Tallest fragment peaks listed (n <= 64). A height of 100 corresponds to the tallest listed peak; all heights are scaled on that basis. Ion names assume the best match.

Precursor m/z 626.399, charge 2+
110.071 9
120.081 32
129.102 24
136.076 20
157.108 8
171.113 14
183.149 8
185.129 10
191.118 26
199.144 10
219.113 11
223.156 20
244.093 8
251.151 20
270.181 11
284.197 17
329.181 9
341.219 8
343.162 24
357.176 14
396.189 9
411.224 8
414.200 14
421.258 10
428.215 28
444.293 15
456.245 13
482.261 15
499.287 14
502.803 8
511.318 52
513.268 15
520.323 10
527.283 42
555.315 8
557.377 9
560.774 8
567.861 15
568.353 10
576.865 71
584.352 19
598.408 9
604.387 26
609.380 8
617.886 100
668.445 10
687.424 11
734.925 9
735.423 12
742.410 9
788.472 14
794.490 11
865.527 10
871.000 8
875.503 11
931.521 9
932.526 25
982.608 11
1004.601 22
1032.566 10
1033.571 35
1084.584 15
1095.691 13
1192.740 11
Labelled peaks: precursor-NH3 2+ at 617.89; b9 2+ at 511.32; b9-NH3 at 1004.60; b5 at 584.35; b10 2+ at 567.86; y10 at 1095.69; b7 at 794.49; y9 at 982.61; y6 at 668.45; b8 at 865.53; b9-NH3 2+ at 502.80
Suggested sequence: RLNVTPLARIV
Certainty: 99%
Modified residues: none
Explained intensity: 25%
Bonds covered: 7 of 10
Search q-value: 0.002
Protein: Acetyl-CoA acetyltransferase, mitochondrial (ACAT1, P24752)
Protein positions: 303-313
Observed mass: 1250.783 Da

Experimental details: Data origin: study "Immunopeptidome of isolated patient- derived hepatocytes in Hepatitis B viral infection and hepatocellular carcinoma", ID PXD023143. This one is from Homo sapiens. The sample: extract: HLA-I bound peptides (immunoprecipitation). Sample preparation did not include digestion with a protease. Instrument: Orbitrap Fusion Lumos, HCD.